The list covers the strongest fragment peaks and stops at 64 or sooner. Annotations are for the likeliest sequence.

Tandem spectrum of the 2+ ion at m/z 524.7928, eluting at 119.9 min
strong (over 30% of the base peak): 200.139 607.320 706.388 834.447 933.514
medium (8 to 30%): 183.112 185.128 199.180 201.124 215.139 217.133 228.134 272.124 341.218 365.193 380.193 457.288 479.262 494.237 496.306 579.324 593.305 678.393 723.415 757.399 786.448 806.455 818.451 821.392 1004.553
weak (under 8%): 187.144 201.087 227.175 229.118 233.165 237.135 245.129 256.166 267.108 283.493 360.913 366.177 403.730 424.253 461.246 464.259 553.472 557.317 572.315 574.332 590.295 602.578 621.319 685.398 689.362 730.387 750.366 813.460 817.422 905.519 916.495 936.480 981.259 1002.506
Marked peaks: 200.139 is a2 | 706.388 is b6 | 607.320 is b5 | 834.447 is b7 | 933.514 is b8 | 228.134 is b2 | 199.180 is int. IL-CO | 380.193 is int. LEH | 479.262 is int. LEHV | 678.393 is a6 | 579.324 is y5 | 215.139 is y2 | 494.237 is int. EHVQ | 806.455 is a7 | 365.193 is int. HVQ | 341.218 is b3 | 817.422 is b7-NH3 | 227.175 is int. IL | 464.259 is int. HVQV | 366.177 is int. EHV | 590.295 is b5-NH3 | 424.253 is y4-H2O | 689.362 is b6-NH3 | 905.519 is a8 | 267.108 is int. EH | 916.495 is b8-NH3 | 237.135 is int. HV
Peptide call: NILEHVQVP
Match confidence: 99%
Runners-up: none close
Mods: none
Explained intensity: 66%
Backbone bonds with an ion: 7 of 8
Species: Chlorobaculum tepidum

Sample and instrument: The sample derives from Chlorobaculum tepidum TLS. Experimental condition: material: whole cell lysate; time: 40 hours post incubation. Enzymatic digestion was performed using trypsin. Method used for fragmentation: HCD.